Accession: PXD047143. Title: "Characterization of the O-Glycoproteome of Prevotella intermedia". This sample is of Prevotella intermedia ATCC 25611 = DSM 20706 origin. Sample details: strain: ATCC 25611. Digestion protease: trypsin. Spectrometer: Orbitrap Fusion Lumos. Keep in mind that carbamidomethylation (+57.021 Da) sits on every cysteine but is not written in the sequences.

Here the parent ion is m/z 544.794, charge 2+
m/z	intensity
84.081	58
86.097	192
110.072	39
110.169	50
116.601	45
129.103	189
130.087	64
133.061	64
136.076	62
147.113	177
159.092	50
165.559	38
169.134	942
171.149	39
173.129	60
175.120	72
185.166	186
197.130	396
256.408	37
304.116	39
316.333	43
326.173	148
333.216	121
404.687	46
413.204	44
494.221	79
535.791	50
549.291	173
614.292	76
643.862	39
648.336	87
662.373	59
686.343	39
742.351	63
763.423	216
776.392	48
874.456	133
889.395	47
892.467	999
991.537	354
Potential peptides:
#1 PVETISESVK: almost certain
Calculated monoisotopic mass: 1087.5761 Da | Matched intensity: 76% | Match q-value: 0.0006 | Order not shown by the fragments: S6-E7, S8-V9
Peak annotations: 84.081 imm K-NH3 | 86.097 imm L/I | 129.103 y1-H2O | 130.087 y1-NH3 | 147.113 y1 | 169.134 a2 | 197.130 b2 | 304.116 internal-SES | 326.173 b3 | 333.216 y3 | 535.791 p-H2O(2+) | 549.291 y5 | 662.373 y6 | 763.423 y7 | 874.456 y8-H2O | 892.467 y8 | 991.537 y9